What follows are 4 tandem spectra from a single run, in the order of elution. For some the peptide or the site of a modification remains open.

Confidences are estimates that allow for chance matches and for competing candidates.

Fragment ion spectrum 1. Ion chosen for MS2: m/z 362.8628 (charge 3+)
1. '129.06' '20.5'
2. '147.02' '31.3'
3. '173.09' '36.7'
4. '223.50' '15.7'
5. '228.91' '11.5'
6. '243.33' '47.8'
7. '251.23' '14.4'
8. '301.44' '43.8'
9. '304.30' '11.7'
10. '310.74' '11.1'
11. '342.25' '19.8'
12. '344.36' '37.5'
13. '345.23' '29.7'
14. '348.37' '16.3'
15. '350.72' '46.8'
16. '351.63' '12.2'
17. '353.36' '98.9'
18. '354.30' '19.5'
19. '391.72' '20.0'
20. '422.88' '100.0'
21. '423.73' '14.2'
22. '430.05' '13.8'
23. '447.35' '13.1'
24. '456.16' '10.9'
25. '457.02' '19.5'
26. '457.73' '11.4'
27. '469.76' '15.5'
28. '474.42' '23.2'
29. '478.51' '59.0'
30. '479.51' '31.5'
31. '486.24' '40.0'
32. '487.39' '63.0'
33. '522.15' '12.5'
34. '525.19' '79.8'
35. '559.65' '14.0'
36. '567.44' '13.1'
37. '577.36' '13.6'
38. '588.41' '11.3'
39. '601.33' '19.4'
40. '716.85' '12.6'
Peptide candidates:
#1 LDEKDIPTR: tentative
#2 LEKDPDLEK: doubtful
Marked peaks (top candidate):
487.39: y8++
301.44: y5++ or b5++
486.24: y4 or b4
457.02: b8++
601.33: y5 or b5
430.05: y7++

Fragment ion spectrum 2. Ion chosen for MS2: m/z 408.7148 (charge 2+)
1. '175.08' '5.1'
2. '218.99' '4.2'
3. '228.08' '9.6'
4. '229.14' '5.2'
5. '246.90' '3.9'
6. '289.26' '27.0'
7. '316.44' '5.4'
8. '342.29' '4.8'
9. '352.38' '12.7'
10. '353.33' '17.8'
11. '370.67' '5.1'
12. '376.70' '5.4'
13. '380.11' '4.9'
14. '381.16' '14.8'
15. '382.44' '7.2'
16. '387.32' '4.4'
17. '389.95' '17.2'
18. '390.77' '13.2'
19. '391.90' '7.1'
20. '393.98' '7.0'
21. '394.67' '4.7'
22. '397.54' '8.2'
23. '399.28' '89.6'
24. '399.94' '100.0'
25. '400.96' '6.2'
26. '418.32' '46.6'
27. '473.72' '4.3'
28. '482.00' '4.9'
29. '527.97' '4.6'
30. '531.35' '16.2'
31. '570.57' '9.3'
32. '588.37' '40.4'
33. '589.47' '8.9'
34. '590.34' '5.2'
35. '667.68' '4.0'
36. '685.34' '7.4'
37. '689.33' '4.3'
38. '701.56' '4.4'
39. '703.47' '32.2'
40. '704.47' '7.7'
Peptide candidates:
#1 LN[Deamidated]GLENR: confident
Marked peaks:
399.94: precursor-H2O++
399.28: b4
418.32: y3
588.37: y5
703.47: y6
289.26: y2
531.35: y4
352.38: y6++
589.47: y5 isotope
704.47: y6 isotope
685.34: y6-H2O
229.14: b2
175.08: y1

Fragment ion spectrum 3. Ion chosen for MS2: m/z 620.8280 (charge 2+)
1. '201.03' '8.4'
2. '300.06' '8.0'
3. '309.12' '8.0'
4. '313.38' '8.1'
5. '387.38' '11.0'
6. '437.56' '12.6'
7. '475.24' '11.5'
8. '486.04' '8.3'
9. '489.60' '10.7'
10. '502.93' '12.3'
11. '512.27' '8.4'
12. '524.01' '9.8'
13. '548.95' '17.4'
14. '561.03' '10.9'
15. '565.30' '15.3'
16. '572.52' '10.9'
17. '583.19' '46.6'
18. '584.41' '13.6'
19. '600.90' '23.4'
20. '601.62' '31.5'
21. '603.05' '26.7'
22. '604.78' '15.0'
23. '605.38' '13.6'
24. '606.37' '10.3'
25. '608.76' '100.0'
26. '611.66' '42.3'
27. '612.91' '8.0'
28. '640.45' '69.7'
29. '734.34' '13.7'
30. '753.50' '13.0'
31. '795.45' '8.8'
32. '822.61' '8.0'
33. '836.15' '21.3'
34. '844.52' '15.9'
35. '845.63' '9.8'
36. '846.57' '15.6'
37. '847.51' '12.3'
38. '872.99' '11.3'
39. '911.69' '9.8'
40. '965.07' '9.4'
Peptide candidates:
#1 TVEASLPPDPSK: leaning
Marked peaks:
640.45: y6
611.66: precursor-H2O++
601.62: b6
753.50: y7
911.69: y9
795.45: b8
201.03: b2
822.61: y8-H2O

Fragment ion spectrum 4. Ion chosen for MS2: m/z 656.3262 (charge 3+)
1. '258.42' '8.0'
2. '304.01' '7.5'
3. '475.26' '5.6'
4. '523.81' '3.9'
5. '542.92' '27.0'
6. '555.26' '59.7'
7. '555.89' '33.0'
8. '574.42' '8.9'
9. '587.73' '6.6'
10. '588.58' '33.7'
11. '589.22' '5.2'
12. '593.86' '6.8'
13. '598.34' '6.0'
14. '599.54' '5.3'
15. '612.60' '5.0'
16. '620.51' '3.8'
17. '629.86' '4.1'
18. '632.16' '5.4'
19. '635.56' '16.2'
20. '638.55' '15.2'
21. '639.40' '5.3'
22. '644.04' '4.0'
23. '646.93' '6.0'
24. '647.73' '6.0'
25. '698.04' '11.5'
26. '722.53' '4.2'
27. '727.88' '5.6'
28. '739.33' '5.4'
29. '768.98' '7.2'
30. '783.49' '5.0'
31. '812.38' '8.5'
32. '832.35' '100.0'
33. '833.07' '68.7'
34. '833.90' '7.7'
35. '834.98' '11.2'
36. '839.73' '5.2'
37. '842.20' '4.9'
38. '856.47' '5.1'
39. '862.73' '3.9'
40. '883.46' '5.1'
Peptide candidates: none found

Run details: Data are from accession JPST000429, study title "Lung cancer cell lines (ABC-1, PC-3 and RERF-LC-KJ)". The material is from Homo sapiens. Digestion was done with trypsin. Spectra from LTQ Orbitrap, fragmentation method CID. The fragment scans are low resolution (about ±0.5 m/z).